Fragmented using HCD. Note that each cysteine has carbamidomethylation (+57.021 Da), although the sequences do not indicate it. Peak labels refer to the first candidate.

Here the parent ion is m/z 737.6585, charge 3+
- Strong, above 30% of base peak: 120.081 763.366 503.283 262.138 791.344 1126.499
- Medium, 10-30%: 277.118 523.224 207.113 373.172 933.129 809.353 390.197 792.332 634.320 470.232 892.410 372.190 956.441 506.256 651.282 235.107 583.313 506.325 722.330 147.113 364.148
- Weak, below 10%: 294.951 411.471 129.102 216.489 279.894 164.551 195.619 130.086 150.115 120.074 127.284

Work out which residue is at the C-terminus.
Lysine (K)

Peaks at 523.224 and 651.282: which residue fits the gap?
With a residue mass of 128.059, glutamine (Q) matches the gap of 128.058.

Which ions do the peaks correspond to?
120.08 → imm F
129.10 → y1-H2O
130.09 → y1-NH3
147.11 → y1
207.11 → internal-SF-CO
235.11 → internal-SF
262.14 → y2
277.12 → internal-FE
364.15 → internal-SFE
372.19 → y3-H2O
373.17 → y3-NH3
390.20 → y3
503.28 → y4
523.22 → b5
634.32 → y5
651.28 → b6
722.33 → b7
763.37 → y6
791.34 → b8-H2O
792.33 → b8-NH3
809.35 → b8
892.41 → y7
1126.50 → y9

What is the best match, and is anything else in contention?
HAQGEQASFESFEEMLQDK, very strong

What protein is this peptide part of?
Transport and Golgi organization protein 1 homolog (MIA3, Q5JRA6), residues 219 to 237.

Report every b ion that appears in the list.
b5, b6, b7 and b8.

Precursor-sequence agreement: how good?
m/z (calc) = 737.6601; error = -2.2 ppm.